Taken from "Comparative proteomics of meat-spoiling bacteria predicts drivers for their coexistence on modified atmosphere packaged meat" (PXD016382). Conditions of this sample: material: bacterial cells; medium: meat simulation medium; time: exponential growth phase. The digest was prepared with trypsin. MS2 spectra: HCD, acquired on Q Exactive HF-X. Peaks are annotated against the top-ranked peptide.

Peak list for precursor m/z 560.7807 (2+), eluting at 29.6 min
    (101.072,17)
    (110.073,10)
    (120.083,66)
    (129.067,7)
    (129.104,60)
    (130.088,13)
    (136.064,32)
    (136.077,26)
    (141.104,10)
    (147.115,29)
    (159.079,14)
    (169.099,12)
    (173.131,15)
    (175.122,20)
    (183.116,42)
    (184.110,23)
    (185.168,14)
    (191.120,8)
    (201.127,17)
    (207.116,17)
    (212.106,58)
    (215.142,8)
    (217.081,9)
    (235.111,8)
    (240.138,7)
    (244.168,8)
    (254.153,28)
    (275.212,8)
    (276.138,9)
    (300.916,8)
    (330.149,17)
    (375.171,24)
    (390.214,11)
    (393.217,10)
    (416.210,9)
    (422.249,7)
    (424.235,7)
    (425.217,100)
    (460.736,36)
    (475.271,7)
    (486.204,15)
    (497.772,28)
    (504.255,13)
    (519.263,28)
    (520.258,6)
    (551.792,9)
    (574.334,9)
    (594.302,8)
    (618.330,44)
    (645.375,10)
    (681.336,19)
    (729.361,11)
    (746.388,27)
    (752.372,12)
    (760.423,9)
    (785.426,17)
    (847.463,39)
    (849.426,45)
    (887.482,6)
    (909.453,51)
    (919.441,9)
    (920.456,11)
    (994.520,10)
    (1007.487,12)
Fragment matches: 101.072 -> immonium Q | 136.077 -> immonium Y | 175.122 -> y_1 | 184.110 -> a_2 | 212.106 -> b_2 | 375.171 -> b_3 | 390.214 -> y_3 | 486.204 -> b_4-NH3 | 519.263 -> y_4 | 618.330 -> y_5 | 729.361 -> y_6-NH3 | 746.388 -> y_6 | 909.453 -> y_7
Best candidate: (+26)-ANYQVENTR
How sure: likely, 80%
Observed mass: 1119.547 Da